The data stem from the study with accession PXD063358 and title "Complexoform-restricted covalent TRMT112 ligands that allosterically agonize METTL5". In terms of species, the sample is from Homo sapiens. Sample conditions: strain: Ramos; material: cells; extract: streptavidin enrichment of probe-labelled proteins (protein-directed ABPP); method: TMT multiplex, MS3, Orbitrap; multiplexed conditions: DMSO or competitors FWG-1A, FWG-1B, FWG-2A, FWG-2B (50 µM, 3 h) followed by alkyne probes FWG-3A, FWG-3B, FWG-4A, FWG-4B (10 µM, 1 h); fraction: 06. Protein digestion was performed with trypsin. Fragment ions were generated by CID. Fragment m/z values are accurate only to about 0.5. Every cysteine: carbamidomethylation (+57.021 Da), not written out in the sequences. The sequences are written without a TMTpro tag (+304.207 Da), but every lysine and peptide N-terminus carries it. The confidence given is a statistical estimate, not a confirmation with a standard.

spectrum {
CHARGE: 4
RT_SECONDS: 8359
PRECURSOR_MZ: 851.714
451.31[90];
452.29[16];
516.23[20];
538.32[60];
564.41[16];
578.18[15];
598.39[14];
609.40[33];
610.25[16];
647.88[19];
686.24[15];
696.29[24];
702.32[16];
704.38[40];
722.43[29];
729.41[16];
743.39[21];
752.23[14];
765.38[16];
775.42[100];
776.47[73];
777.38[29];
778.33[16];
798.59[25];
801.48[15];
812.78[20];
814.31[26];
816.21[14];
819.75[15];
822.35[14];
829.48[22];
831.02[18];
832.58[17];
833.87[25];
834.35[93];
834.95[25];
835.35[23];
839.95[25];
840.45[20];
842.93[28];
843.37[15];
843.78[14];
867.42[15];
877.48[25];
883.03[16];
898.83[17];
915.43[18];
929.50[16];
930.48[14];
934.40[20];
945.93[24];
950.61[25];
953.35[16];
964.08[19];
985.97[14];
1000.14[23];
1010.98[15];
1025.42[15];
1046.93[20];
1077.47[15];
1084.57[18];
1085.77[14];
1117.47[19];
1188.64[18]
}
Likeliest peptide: ATVQAPGPPGLLDGTADDATTVDTLLASK (0.90)
PTMs: only the fixed ones; Elemental formula: C136[13C]14H249N33[15N]4O51; Calculated monoisotopic mass: 3402.8379 Da; Backbone bonds with an ion: 8 of 28; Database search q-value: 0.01; Protein match: Integrator complex assembly factor BRAT1 (BRAT1, Q6PJG6); Location: 330-358; Taxon: Homo sapiens; Observed mass: 3402.827 Da; Order not shown by the fragments: A1-Q4, P6-G7, P8-T15, A16-L25
Ion assignments: 451.31 (y1) | 538.32 (y2) | 609.40 (y3) | 722.43 (y4) | 704.38 (b4) | 775.42 (b5) | 929.50 (b7) | 840.45 (b15^2) | 452.29 (y1 isotope) | 610.25 (y3 isotope)